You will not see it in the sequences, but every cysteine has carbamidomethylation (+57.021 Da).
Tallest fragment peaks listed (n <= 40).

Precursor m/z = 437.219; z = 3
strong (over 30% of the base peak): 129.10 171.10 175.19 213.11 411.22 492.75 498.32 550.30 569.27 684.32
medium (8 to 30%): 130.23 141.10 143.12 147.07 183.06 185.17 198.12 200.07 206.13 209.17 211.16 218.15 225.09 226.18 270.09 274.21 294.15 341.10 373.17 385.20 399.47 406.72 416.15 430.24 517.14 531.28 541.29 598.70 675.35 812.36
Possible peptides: {"LPDGDKDASHVR": "99%"}
Monoisotopic mass: 1308.6422 Da | Explained intensity: 48% | Bond coverage: 9 of 11 | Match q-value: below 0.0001 | From protein: Plant heme peroxidase family profile domain-containing protein (AB1Y20_001053, A0AB34K9R8) | Location: 163-174 | Observed mass: 1308.635 Da | Stretches of unproven order: G4-K6
Fragment matches:
- 175.19: y1 +R
- 274.21: y2 +V
- 411.22: y3 +H
- 206.13: y3 2+
- 498.32: y4 +S
- 569.27: y5 +A
- 684.32: y6 +D
- 492.75: y9 2+ +GDK
- 550.30: y10 2+ +D
- 598.70: y11 2+ +P
- 211.16: b2 +LP
- 541.29: y10-H2O 2+
- 406.72: y7 2+ or b8 2+
- 812.36: b8 or y7

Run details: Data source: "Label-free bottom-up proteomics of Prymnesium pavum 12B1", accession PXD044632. The analysed material came from Prymnesium parvum. Sample conditions: strain: 12B1; material: lyophilized cell pellet; extract: tryptic peptides (urea/SDS lysate). Digestion: trypsin. Setup: Orbitrap Fusion, HCD. Fragment masses are of low resolution, good to about 0.5 m/z.